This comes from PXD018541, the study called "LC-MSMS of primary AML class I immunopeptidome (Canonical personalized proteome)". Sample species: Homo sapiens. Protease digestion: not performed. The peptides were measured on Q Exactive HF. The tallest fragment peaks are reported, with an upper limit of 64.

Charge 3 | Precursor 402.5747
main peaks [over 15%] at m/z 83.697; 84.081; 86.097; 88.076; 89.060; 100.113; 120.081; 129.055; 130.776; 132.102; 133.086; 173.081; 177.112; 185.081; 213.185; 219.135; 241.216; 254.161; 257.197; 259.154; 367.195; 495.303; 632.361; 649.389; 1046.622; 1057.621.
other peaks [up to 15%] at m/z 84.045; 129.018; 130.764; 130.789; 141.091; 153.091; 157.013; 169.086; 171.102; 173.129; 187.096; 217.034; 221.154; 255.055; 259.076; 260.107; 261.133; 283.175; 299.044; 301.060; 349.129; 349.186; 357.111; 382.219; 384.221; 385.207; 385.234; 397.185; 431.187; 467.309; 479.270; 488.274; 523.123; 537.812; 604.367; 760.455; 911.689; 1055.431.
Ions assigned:
  132.102 y_1
  254.161 b_2
  382.219 b_3
  495.303 b_4
  632.361 b_5
  760.455 b_6
  488.274 b_8^2
  537.812 b_9^2
  479.270 b_8-18^2
  467.309 a_4
  604.367 a_5
  84.045 Imm-Q-17
  84.081 Imm-K-17
  86.097 Imm-L/I
Leading candidate: RPQLHKNTVL (prob. 99%)
Molecular formula: C53H92N18O14
Calculated mass: 1204.7040 Da
Error: -1.5 ppm
Matched intensity: 32%
From protein: E3 ubiquitin/ISG15 ligase TRIM25 (TRIM25, Q14258)
Protein positions: 60-69
Species: Homo sapiens